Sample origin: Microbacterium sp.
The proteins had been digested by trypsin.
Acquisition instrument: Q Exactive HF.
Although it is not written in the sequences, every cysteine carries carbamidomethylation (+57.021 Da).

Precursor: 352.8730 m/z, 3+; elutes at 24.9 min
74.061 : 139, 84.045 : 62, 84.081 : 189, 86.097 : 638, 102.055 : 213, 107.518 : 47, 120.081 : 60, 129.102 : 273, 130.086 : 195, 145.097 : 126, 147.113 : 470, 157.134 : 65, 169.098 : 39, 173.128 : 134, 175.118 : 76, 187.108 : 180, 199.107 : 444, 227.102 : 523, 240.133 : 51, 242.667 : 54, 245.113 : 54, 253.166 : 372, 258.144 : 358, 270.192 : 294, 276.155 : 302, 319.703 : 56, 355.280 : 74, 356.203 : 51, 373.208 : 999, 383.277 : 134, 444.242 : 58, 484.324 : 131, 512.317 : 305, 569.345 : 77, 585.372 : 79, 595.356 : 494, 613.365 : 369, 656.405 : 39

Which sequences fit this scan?
LRLETAPEK (0.99)

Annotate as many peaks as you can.
y3 (373.208) | imm L/I (86.097) | internal-PE (227.102) | b5-H2O (595.356) | y1 (147.113) | internal-PE-CO (199.107) | b2-NH3 (253.166) | b5 (613.365) | y2-H2O (258.144) | b4 (512.317) | y2 (276.155) | b2 (270.192) | y1-H2O (129.102) | imm E (102.055) | y1-NH3 (130.086) | imm K-NH3 (84.081) | y3 2+ (187.108) | y1 2+ (74.061) | b3 (383.277) | a4 (484.324) | a5 (585.372) | a3 (355.280) | imm E-H2O (84.045) | y4 (444.242) | internal-AP (169.098)

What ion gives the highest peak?
m/z 373.208: y3, the last 3 residues (PEK), charge 1+.